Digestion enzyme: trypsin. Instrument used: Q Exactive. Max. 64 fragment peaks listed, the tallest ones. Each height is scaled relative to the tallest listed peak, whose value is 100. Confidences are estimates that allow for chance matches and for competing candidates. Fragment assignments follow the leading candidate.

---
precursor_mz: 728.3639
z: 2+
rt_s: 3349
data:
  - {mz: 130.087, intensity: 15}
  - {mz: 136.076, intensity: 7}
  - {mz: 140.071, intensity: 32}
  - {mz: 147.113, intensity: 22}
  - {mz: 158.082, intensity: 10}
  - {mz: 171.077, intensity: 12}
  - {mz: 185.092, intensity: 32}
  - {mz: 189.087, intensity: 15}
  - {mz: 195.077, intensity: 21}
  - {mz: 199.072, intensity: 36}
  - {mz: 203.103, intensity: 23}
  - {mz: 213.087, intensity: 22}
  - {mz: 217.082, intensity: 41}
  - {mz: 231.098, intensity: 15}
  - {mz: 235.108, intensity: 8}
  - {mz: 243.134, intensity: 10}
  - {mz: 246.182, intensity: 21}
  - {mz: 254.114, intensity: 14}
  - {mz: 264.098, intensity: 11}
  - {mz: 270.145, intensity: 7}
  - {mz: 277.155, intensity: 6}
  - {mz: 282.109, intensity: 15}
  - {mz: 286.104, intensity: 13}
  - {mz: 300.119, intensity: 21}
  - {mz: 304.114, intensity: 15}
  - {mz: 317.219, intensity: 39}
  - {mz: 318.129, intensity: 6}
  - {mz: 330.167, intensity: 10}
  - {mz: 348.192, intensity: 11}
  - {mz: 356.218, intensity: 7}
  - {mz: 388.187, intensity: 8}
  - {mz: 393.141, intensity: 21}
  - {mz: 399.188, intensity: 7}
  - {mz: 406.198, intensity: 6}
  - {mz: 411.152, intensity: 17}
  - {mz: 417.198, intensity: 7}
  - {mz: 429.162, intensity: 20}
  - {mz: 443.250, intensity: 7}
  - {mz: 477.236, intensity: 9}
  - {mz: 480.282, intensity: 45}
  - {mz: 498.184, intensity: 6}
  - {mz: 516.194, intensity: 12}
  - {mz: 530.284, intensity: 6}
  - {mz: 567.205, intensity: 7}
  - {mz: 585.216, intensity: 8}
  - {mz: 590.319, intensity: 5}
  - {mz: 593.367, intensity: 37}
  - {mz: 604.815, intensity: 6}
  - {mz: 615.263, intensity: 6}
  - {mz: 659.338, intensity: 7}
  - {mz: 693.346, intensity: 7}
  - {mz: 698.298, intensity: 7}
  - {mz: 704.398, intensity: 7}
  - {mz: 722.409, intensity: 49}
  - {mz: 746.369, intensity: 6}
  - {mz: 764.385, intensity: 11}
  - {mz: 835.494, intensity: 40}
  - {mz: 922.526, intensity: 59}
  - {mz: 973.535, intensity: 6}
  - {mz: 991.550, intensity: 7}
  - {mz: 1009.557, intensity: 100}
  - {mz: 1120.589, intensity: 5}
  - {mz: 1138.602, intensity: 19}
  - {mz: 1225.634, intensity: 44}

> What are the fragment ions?
y1-NH3 at 130.087, imm Y at 136.076, y1 at 147.113, internal TS-H2O at 171.077, internal TS at 189.087, internal SE-H2O at 199.072, a2 at 203.103, b2-H2O at 213.087, internal SE at 217.082, b2 at 231.098, internal YA at 235.108, internal LE at 243.134, y2 at 246.182, internal LY at 277.155, internal SES-H2O at 286.104, b3-H2O at 300.119, internal SES at 304.114, y3 at 317.219, b3 at 318.129, internal SLE at 330.167, internal LYA at 348.192, internal LEL at 356.218, internal ELY-H2O at 388.187, internal ELY at 406.198, internal ESSL at 417.198, b4-H2O at 429.162, internal SLEL at 443.250, internal ELYA at 477.236, y4 at 480.282, b5-H2O at 516.194, y5 at 593.367, y6-H2O at 704.398, y6 at 722.409, y7 at 835.494, y8 at 922.526, y9-H2O at 991.550, y9 at 1009.557, y10-H2O at 1120.589, y10 at 1138.602, y11 at 1225.634

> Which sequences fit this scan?
ETSESSLELYAVK (prob. 99%)

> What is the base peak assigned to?
Assignment for m/z 1009.557: y9, i.e. the last 9 residues (SSLELYAVK), charge 1+.